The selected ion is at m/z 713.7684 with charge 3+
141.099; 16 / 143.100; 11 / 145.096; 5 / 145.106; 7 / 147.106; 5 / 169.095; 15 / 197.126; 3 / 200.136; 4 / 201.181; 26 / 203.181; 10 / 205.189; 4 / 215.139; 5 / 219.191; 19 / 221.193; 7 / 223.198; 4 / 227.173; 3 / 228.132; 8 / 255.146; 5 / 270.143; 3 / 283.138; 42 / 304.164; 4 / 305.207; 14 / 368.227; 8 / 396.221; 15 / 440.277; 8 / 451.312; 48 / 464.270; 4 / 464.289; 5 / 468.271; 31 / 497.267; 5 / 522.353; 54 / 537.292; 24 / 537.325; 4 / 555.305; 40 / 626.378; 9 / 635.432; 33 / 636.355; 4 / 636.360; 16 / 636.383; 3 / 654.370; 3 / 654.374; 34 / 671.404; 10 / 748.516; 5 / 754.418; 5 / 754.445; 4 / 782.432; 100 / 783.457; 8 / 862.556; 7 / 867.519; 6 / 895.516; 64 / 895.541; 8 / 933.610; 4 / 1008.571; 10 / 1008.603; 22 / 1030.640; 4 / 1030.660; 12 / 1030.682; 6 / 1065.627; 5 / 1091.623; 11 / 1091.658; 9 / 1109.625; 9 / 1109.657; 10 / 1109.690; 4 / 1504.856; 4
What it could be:
#1 (itraq8)-YSVQLLTPANLLAK(itraq8) (confidence 0.99)
Calculated monoisotopic mass: 2138.2924 Da
Explained intensity: 71%
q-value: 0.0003
Precursor neutral mass: 2138.283 Da
Residues whose order the peaks leave open: none
Assigned peaks:
141.099; 16 "n/a" / 143.100; 11 "n/a" / 145.096; 5 "n/a" / 145.106; 7 "n/a" / 147.106; 5 "n/a" / 169.095; 15 "int(PA)" / 197.126; 3 "int(LT-H2O)" / 200.136; 4 "n/a" / 201.181; 26 "n/a" / 203.181; 10 "n/a" / 205.189; 4 "n/a" / 215.139; 5 "int(LT)" / 219.191; 19 "n/a" / 221.193; 7 "n/a" / 223.198; 4 "n/a" / 227.173; 3 "int(LL)" / 228.132; 8 "int(VQ)" / 255.146; 5 "n/a" / 270.143; 3 "int(TPA)" / 283.138; 42 "int(PAN)" / 304.164; 4 "n/a" / 305.207; 14 "n/a" / 368.227; 8 "n/a" / 396.221; 15 "int(PANL)" / 440.277; 8 "a_1" / 451.312; 48 "y_1" / 464.270; 4 "n/a" / 464.289; 5 "n/a" / 468.271; 31 "b_1" / 497.267; 5 "n/a" / 522.353; 54 "y_2" / 537.292; 24 "b_2-H2O" / 537.325; 4 "n/a" / 555.305; 40 "b_2" / 626.378; 9 "a_3" / 635.432; 33 "y_3" / 636.355; 4 "n/a" / 636.360; 16 "b_3-H2O" / 636.383; 3 "n/a" / 654.370; 3 "n/a" / 654.374; 34 "b_3" / 671.404; 10 "n/a" / 748.516; 5 "y_4" / 754.418; 5 "n/a" / 754.445; 4 "n/a" / 782.432; 100 "b_4" / 783.457; 8 "n/a" / 862.556; 7 "y_5" / 867.519; 6 "a_5" / 895.516; 64 "b_5" / 895.541; 8 "n/a" / 933.610; 4 "y_6" / 1008.571; 10 "n/a" / 1008.603; 22 "b_6" / 1030.640; 4 "n/a" / 1030.660; 12 "y_7" / 1030.682; 6 "n/a" / 1065.627; 5 "n/a" / 1091.623; 11 "n/a" / 1091.658; 9 "b_7-H2O" / 1109.625; 9 "n/a" / 1109.657; 10 "b_7" / 1109.690; 4 "n/a" / 1504.856; 4 "b_11"

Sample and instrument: Taxonomy: Mus musculus. Experimental condition: material: cultured fibroblast cells; time: 24 h treatment; medium: DMEM with 10% fetal bovine serum; mixed in run: normal NIH-3T3 and Ras-transformed NIH-3T3 cells treated with vehicle (DMSO), geldanamycin, PU-H71 or pochoxime A. Proteins were proteolysed with trypsin. Acquired on TripleTOF 5600.